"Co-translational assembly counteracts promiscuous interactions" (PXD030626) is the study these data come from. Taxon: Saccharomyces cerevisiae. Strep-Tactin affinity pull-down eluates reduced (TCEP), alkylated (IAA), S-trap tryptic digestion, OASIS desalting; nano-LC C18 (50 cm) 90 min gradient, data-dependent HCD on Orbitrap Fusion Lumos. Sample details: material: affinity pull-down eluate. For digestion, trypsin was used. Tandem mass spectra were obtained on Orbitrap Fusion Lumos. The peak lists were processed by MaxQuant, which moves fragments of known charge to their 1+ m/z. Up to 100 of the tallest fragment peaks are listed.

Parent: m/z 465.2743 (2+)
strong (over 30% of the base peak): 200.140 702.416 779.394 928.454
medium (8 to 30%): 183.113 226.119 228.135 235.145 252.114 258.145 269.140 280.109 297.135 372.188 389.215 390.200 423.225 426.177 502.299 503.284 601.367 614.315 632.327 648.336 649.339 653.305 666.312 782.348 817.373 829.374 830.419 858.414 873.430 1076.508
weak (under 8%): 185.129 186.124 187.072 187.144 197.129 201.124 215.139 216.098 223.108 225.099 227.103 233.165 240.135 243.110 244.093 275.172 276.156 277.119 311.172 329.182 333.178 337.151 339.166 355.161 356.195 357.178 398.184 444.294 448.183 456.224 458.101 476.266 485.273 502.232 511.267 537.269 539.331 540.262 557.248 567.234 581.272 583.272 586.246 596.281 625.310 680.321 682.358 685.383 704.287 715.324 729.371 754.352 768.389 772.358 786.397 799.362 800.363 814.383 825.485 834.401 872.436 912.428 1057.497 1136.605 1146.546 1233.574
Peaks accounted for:
ion	m/z
y2+	275.172
y3+	389.215
y4+	502.299
y5+	601.367
y6+	702.416
b2+	228.135
b3+	329.182
y2-NH3+	258.145
y3-NH3+	372.188
y4-NH3+	485.273
y6-NH3+	685.383
b3-H2O+	311.172
a2+	200.140
Peptide matches:
1. NITVINQK: high
Modifications: none
Chemical formula: C40H72N12O13
Error: -0.1 ppm
From protein: U3 small nucleolar RNA-associated protein MPP10 (MPP10, P47083)
Protein's organism: Saccharomyces cerevisiae